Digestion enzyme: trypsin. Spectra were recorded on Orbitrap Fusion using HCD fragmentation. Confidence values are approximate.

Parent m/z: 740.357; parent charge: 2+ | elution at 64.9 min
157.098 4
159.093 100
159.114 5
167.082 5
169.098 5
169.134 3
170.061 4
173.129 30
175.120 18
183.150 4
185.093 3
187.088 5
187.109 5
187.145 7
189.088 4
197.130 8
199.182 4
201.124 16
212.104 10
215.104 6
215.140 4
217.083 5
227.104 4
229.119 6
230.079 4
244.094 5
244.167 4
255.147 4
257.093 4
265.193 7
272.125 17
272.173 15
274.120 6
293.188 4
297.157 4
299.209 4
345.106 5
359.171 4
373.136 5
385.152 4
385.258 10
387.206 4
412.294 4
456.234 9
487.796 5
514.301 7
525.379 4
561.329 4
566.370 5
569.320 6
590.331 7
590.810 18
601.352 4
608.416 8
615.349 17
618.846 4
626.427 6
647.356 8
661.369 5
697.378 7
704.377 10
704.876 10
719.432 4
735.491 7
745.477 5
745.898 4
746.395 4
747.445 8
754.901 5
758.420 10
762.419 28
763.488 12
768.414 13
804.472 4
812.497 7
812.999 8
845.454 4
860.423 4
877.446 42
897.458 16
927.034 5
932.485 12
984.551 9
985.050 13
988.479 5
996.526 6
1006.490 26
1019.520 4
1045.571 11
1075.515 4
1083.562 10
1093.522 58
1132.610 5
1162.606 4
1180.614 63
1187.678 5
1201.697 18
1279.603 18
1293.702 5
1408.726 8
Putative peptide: SLWSEN[Deamidated]FTELPR (prob. 0.99)
Modified residues: deamidation on N6 | Calculated monoisotopic mass: 1478.7042 Da | Share of listed intensity explained: 42% | Bonds covered: 10 of 11 | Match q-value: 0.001
Assignments:
159.09: imm(W)
1093.52: y9
877.45: y7
173.13: a2
762.42: y6
1006.49: y8
1279.60: y10
175.12: y1
615.35: y5
201.12: b2
272.17: y2
385.26: y3
514.30: y4
274.12: int WS
217.08: int SE
988.48: y8-H2O
387.21: b3
255.15: y2-NH3
1075.52: y9-H2O
860.42: y7-NH3
189.09: int SE-CO